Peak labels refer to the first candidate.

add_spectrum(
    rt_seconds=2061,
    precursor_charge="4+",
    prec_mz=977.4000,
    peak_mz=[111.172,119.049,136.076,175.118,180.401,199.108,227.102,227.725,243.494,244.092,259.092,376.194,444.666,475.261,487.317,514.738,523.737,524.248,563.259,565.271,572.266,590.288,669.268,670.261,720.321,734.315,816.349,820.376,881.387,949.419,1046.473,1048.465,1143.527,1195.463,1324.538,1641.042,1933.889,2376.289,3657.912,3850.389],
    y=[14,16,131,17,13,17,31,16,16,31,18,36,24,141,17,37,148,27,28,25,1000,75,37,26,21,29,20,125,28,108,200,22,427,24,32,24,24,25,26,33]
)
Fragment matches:
ion	m/z
immonium Y	136.076
y1	175.118
internal PE-CO	199.108
internal PE	227.102
b3	244.092
internal EE	259.092
y3	376.194
y4	475.261
y9-H2O++	514.738
y9++	523.737
y10-H2O++	563.259
b6	565.271
y10++	572.266
y5	590.288
internal PPETED	669.268
y7	820.376
y8	949.419
y9	1046.473
y10	1143.527
b13	1324.538
Plausible peptides: {"DAGLAHEGEGEEETENNDSETAEN[Deamidated]YAPPETEDVSNR": "30%", "DAGLAHEGEGEEETEN[Deamidated]NDSETAENYAPPETEDVSNR": "25%", "DAGLAHEGEGEEETENN[Deamidated]DSETAENYAPPETEDVSNR": "25%", "DAGLAHEGEGEEETENNDSETAENYAPPETEDVSNR isolated at M+1": "5%"}
Protein: Sperm acrosome membrane-associated protein 1 (SPACA1, Q9HBV2)
Location: 38-73
Organism: Homo sapiens
Observed mass: 3905.571 Da

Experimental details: The sample is from Homo sapiens. Precursors were fragmented using HCD.